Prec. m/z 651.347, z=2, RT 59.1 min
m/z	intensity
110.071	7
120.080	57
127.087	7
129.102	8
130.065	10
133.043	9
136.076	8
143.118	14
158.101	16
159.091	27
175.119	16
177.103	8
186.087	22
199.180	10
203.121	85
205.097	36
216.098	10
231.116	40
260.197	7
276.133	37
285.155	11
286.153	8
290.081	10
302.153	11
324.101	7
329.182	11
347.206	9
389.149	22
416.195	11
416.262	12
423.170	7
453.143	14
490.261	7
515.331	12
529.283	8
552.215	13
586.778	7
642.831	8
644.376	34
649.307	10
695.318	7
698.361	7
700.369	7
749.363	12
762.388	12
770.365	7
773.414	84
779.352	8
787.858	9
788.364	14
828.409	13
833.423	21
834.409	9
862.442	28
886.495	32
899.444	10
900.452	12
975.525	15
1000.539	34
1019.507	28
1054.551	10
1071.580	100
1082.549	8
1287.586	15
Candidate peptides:
1. MVANIEEVLQR - 99%
Modified residues: none; Molecular formula: C55H96N16O18S; Monoisotopic mass: 1300.6809 Da; Explained intensity: 46%; Bonds covered: 8 of 10; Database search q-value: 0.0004; From protein: Vesicle-trafficking protein SEC22b (SEC22B, O75396); Position in protein: 149-159; Species: Homo sapiens; Order not fixed by the main ion series: M1-V2, L9-Q10
Annotated peaks: 1071.580 y9, 203.121 a2, 773.414 y6, 231.116 b2, 1000.539 y8, 644.376 y5, 886.495 y7, 186.087 int. AN, 175.119 y1, 515.331 y4, 416.262 y3, 416.195 b4, 285.155 int. VAN, 302.153 b3, 1054.551 y9-NH3, 529.283 b5, 642.831 prec-NH3++, 286.153 y2-NH3

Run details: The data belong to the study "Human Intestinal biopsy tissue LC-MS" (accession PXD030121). The sample was sourced from Homo sapiens. Proteomic analysis of colon biopsy tissue from ulcerative colitis patients, comparing responders and non-responders to infliximab, and severe versus mild disease without infliximab history. The aim is to identify candidate drug targets and predictors of non-response to infliximab. Protein digestion was performed with trypsin. Setup: Orbitrap Exploris 480, HCD.